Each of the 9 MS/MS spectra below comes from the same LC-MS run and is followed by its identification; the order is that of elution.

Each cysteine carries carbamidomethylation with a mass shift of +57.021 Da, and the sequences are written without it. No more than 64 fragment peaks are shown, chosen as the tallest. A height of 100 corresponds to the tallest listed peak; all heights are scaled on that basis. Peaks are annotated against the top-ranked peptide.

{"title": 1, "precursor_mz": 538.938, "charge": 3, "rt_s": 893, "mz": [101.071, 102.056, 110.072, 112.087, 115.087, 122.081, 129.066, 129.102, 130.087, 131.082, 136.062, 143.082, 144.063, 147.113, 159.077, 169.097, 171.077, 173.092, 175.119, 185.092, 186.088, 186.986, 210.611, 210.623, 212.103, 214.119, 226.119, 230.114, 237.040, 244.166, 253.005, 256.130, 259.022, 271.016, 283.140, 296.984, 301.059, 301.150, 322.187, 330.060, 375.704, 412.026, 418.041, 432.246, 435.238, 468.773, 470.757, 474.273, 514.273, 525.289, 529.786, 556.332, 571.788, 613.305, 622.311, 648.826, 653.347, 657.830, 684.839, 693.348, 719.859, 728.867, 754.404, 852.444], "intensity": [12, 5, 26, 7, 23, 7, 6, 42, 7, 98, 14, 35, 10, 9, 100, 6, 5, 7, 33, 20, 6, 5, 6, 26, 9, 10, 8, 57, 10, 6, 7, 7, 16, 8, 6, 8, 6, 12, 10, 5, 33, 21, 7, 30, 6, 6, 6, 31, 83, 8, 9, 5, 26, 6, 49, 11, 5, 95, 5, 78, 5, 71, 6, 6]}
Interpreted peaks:
101.071,immonium Q
112.087,immonium R-NH3
115.087,internal-AA-CO
131.082,a2
143.082,internal-AA
159.077,b2
173.092,internal-AT
175.119,y1
186.088,internal-AN
212.103,b3-H2O
214.119,internal-AAA
226.119,internal-QP
230.114,b3
283.140,b4-H2O
301.150,b4
435.238,y7++
470.757,y8++
514.273,y9++
556.332,y4
571.788,y10++
613.305,y11-H2O++
622.311,y11++
648.826,y12-H2O++
657.830,y12++
684.839,y13-NH3++
693.348,y13++
719.859,y14-H2O++
728.867,y14++
852.444,y7-NH3
Interpretation: SAAAATDSANAQPQRR
Match probability: 0.99
Other possibilities: none found
Calculated mass: 1613.7870 Da
Cleavages seen: 10 of 15
Species: Macrostomum lignano

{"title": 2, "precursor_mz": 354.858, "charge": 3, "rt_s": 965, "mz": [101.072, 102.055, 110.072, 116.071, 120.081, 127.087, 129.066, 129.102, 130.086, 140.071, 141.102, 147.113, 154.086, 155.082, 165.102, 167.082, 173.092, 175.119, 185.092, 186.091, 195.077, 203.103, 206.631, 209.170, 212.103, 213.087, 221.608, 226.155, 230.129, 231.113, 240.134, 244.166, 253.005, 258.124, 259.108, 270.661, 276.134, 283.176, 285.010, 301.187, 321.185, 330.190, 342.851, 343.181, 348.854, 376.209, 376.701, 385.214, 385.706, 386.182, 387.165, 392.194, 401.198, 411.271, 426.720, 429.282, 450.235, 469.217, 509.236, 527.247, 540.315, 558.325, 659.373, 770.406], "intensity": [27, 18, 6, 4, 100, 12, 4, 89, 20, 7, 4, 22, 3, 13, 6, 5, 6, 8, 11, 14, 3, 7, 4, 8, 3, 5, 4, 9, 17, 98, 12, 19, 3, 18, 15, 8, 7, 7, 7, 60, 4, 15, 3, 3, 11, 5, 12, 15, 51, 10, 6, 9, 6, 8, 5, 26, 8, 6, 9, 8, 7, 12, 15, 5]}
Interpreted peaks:
101.072,a1
102.055,immonium E
120.081,immonium F
127.087,internal-GP-CO
129.102,y1-H2O
130.086,y1-NH3
147.113,y1
155.082,internal-GP
206.631,y4-NH3++
226.155,y2-H2O
244.166,y2
258.124,b2-H2O
259.108,b2-NH3
270.661,y5-H2O++
276.134,b2
283.176,y3-H2O
301.187,y3
321.185,y6-H2O++
330.190,y6++
348.854,p-H2O+++
385.214,y7-H2O++
385.706,y7-NH3++
386.182,b3-H2O
387.165,b3-NH3
401.198,b7-H2O++
411.271,y4-H2O
429.282,y4
540.315,y5-H2O
558.325,y5
659.373,y6
770.406,y7-NH3
Interpretation: QFQTEKGPK
Match probability: 0.99
Other possibilities: none found
Calculated mass: 1061.5506 Da
Cleavages seen: 7 of 8

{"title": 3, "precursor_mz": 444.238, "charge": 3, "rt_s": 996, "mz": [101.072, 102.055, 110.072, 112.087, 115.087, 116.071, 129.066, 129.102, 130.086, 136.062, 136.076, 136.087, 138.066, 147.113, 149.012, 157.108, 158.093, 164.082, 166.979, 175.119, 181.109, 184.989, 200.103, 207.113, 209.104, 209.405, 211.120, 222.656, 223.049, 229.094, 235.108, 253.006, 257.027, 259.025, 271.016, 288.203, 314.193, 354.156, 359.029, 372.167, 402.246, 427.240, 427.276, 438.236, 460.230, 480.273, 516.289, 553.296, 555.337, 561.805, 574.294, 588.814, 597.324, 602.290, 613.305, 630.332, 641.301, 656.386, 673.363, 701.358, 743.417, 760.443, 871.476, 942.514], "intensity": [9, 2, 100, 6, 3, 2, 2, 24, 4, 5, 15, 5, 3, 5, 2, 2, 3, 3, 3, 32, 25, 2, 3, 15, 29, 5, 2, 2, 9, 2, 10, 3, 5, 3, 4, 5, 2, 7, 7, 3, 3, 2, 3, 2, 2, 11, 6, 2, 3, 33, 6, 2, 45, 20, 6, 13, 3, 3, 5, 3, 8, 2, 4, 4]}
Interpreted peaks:
101.072,immonium Q
110.072,immonium H
112.087,immonium R-NH3
136.076,immonium Y
157.108,y1-H2O
158.093,y1-NH3
175.119,y1
181.109,a2
200.103,internal-AQ
207.113,internal-AY-CO
209.104,b2
222.656,y3++
235.108,internal-AY
314.193,y2-NH3
354.156,b3-H2O
372.167,b3
427.276,y3-NH3
438.236,p-H2O+++
480.273,y8++
553.296,y9-NH3++
555.337,y4-NH3
561.805,y9++
588.814,y10-NH3++
597.324,y10++
656.386,y5-NH3
743.417,y6-NH3
760.443,y6
871.476,y7-NH3
942.514,y8-NH3
Interpretation: HAYAQSTQIRR
Match probability: 0.99
Other possibilities: none found
Calculated mass: 1329.6902 Da
Cleavages seen: 6 of 10

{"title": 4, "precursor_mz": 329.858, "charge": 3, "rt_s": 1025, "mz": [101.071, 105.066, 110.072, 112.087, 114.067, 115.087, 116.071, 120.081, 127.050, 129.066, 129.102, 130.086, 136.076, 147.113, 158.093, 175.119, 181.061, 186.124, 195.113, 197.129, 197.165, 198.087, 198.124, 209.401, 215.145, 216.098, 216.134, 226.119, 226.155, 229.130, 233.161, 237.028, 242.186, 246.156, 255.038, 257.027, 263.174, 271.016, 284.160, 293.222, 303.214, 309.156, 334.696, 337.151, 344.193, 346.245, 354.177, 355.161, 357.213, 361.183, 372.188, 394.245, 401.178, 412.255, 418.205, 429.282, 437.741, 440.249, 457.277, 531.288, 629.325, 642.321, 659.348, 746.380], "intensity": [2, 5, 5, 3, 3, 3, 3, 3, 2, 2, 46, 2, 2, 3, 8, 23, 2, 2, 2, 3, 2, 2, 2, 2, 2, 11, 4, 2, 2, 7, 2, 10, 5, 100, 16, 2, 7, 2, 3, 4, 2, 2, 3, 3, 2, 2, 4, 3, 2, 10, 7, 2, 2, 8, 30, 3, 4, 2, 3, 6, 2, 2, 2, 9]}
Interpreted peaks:
101.071,immonium Q
112.087,immonium R-NH3
158.093,y1-NH3
175.119,y1
198.087,internal-SQ-H2O
198.124,internal-KS-H2O
216.098,internal-SQ
216.134,internal-KS
229.130,y2-NH3
242.186,b2
246.156,y2
344.193,internal-KSQ
361.183,y3
401.178,y4-NH3
418.205,y4
429.282,a4
437.741,y8++
440.249,b4-NH3
457.277,b4
531.288,y5
642.321,y6-NH3
659.348,y6
746.380,y7
Interpretation: IKSQIGDAR
Match probability: 0.99
Other possibilities: none found
Calculated mass: 986.5509 Da
Cleavages seen: 8 of 8

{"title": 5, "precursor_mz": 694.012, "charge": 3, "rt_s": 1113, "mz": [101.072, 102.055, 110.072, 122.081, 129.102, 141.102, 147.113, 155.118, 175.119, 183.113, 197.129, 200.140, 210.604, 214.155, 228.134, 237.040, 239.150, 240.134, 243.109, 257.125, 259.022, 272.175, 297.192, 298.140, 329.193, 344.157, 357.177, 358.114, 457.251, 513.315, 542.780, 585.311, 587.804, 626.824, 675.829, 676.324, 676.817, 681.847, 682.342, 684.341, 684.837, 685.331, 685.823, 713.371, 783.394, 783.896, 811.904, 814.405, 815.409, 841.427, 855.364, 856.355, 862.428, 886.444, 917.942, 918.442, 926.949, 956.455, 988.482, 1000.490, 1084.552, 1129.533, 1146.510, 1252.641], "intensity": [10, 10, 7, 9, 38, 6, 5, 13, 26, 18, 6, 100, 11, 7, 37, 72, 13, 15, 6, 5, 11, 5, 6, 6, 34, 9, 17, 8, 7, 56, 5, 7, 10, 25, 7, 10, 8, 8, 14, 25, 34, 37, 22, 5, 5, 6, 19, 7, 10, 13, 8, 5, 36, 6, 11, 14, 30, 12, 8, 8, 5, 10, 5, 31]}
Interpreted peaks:
101.072,immonium Q
102.055,immonium E
175.119,y1
200.140,a2
228.134,b2
243.109,internal-GGQ
257.125,internal-QQ
297.192,internal-PAK
329.193,y3
344.157,internal-TGGQ
357.177,b3
457.251,y4
542.780,y9++
585.311,y5
626.824,y11++
681.847,y12-H2O++
682.342,y12-NH3++
713.371,y6
783.394,y14++
783.896,y14++ 13C
811.904,y15++
841.427,y7
862.428,y16++
917.942,y17-H2O++
918.442,y17-NH3++
926.949,y17++
956.455,y8
1084.552,y9
1252.641,y11
Interpretation: NLETGGQQPAKDQQQQPGR
Match probability: 0.99
Other possibilities: none found
Calculated mass: 2079.0093 Da
Cleavages seen: 13 of 18

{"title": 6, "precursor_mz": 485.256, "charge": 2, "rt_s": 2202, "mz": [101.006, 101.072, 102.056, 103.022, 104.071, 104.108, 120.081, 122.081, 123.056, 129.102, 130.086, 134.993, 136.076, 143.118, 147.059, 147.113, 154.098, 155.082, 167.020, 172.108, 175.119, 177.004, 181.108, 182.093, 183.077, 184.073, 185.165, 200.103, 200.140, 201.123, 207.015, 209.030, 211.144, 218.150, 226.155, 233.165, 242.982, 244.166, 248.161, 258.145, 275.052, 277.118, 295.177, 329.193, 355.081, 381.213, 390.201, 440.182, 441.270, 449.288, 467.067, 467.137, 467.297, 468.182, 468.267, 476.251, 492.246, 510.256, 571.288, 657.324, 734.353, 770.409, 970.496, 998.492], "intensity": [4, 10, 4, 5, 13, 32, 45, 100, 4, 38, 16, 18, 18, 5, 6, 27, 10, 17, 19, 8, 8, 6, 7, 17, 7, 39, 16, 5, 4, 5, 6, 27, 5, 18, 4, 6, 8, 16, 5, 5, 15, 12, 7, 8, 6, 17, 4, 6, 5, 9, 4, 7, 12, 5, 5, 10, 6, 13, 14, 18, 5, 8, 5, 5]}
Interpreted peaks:
101.072,a1
102.056,immonium E
120.081,immonium F
129.102,y1-H2O
130.086,y1-NH3
136.076,immonium Y
147.113,y1
172.108,a2
182.093,b2-H2O
183.077,b2-NH3
200.103,b2
200.140,y2-H2O
201.123,y2-NH3
218.150,y2
295.177,b3-H2O
381.213,y3
390.201,internal-LFE
440.182,internal-FEY
476.251,p-H2O++
492.246,y4-H2O
510.256,y4
571.288,b5-H2O
657.324,y5
734.353,b6-H2O
770.409,y6
Interpretation: QALFEYAK
Match probability: 0.99
Other possibilities: none found
Calculated mass: 968.4967 Da
Cleavages seen: 6 of 7

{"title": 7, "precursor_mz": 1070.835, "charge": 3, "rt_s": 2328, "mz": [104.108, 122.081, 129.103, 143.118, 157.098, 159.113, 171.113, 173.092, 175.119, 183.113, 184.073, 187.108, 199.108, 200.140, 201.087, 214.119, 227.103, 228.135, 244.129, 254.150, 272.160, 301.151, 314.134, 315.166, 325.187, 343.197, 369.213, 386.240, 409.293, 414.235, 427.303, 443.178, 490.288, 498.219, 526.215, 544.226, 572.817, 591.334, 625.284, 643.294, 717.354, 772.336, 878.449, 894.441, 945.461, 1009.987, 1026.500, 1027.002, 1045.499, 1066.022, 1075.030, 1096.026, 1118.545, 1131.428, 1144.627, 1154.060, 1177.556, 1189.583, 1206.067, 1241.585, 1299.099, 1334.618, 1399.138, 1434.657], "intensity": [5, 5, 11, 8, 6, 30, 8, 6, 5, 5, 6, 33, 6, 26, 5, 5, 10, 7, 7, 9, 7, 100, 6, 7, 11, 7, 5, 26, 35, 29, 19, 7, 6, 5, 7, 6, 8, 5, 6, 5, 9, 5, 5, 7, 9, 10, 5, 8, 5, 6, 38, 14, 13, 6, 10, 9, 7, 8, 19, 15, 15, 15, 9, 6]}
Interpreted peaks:
143.118,a2
171.113,b2
175.119,y1
244.129,internal-TAA
254.150,b3-H2O
272.160,b3
325.187,b4-H2O
343.197,b4
386.240,a5
414.235,b5
572.817,y10++
945.461,y18++
1009.987,y19++
1045.499,y20++
1096.026,y21++
1144.627,y10
1177.556,y22++
1206.067,y23++
1241.585,y24++
1299.099,y25++
1334.618,y26++
1399.138,y27++
1434.657,y28++
Interpretation: AVTAAEADAGYTAESAAQESGDSRPAPSVFQR
Match probability: 0.90
Other possibilities: none found
Calculated mass: 3209.4861 Da
Cleavages seen: 15 of 31

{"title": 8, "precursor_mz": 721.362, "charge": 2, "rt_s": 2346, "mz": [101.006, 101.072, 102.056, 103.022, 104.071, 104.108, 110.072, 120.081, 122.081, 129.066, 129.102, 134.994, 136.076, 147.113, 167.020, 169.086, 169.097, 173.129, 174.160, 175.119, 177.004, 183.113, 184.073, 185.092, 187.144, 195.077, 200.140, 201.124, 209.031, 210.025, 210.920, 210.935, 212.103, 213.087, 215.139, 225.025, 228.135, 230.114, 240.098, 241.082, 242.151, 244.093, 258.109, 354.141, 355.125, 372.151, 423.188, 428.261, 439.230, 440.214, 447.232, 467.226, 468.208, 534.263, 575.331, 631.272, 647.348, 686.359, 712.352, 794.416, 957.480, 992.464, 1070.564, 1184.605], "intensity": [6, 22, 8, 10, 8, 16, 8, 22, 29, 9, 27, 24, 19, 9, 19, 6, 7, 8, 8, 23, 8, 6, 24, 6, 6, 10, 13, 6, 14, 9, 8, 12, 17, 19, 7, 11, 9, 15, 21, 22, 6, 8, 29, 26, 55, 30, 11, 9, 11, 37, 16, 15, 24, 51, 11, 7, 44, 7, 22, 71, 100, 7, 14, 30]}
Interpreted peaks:
101.072,a1
102.056,immonium E
120.081,immonium F
136.076,immonium Y
173.129,internal-IS-CO
175.119,y1
183.113,internal-IS-H2O
200.140,internal-NI-CO
201.124,internal-IS
228.135,internal-NI
230.114,a2
240.098,b2-H2O
241.082,b2-NH3
244.093,internal-EN
258.109,b2
354.141,b3-H2O
355.125,b3-NH3
372.151,b3
447.232,y4
467.226,b4-H2O
468.208,b4-NH3
534.263,y5
631.272,b5-NH3
647.348,y6
712.352,p-H2O++
794.416,y7
957.480,y8
1070.564,y9
1184.605,y10
Interpretation: QENIYFISGQSR
Match probability: 0.99
Other possibilities: none found
Calculated mass: 1440.6997 Da
Cleavages seen: 8 of 11

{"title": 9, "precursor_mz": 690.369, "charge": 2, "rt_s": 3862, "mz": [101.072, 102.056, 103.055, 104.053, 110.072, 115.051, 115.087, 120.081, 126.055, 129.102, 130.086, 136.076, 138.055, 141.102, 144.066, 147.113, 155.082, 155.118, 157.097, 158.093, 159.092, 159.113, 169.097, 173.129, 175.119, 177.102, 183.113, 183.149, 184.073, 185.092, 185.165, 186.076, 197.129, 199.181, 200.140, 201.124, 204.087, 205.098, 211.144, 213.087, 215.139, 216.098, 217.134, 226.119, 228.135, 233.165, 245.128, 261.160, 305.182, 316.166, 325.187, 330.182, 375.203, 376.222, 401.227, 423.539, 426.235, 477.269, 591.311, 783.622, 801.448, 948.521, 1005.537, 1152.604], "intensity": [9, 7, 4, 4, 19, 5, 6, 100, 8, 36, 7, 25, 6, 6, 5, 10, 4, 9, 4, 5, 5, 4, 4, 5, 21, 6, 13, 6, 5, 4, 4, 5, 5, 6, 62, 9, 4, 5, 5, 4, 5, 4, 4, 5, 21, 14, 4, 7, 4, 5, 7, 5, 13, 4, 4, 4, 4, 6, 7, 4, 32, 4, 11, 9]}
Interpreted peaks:
120.081,immonium F
129.102,y1-H2O
130.086,y1-NH3
147.113,y1
177.102,internal-FG-CO
183.149,internal-PL-CO
200.140,a2
205.098,internal-FG
211.144,internal-PL
216.098,internal-NT
217.134,internal-FP-CO
228.135,b2
233.165,internal-LF-CO
245.128,internal-FP
261.160,internal-LF
305.182,y3
325.187,internal-PLN
375.203,b3
376.222,y4
401.227,y8++
426.235,internal-PLNT
477.269,y5
591.311,y6
801.448,y8
948.521,y9
1005.537,y10
1152.604,y11
Interpretation: NLFGFPLNTAGTK
Match probability: 0.99
Other possibilities: none found
Calculated mass: 1378.7245 Da
Cleavages seen: 9 of 12

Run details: Sample origin: Macrostomum lignano. Experimental condition: strain: DV1. Digestion protease: trypsin. MS2 spectra: HCD, acquired on Q Exactive.